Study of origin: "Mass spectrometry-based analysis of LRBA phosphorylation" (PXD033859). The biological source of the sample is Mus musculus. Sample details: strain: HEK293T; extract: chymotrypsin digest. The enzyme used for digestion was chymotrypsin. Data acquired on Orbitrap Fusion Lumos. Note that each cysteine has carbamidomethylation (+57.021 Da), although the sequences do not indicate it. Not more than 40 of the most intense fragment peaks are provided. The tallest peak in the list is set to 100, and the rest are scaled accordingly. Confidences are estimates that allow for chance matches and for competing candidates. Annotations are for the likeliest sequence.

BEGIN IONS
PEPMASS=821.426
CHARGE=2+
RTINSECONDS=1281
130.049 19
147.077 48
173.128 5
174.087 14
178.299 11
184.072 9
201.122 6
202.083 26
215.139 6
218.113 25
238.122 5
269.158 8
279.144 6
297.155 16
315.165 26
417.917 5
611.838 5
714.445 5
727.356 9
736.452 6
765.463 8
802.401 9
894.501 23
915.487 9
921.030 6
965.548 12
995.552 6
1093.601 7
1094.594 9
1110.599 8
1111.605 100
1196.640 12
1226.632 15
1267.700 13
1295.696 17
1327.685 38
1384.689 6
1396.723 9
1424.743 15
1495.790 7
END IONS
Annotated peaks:
130.049	y(1)-NH3
147.077	y(1)
173.128	int SI-CO
174.087	a(2)
184.072	b(2)-H2O
201.122	int SI
202.083	b(2)
215.139	int IT
218.113	y(2)
297.155	b(3)-H2O
315.165	b(3)
727.356	b(7)
802.401	y(7)
915.487	y(8)
1093.601	y(10)-H2O
1094.594	y(10)-NH3
1111.605	y(10)
1196.640	b(11)
1226.632	y(11)
1267.700	a(12)
1295.696	b(12)
1327.685	y(12)
1424.743	b(13)
1495.790	b(14)
Peptide: NSITDPVLREAVEAQ
Chance of being right: 99%
Also possible: none
Molecular formula: C69H116N20O26 | Monoisotopic mass: 1640.8370 Da | Cleavages seen: 10 of 14 | Protein: Lipopolysaccharide-responsive and beige-like anchor protein (Lrba, Q9ESE1) | Residues: 2449-2463 | Neutral mass: 1640.837 Da | Order not shown by the fragments: N1-S2, P6-V7, R9-A11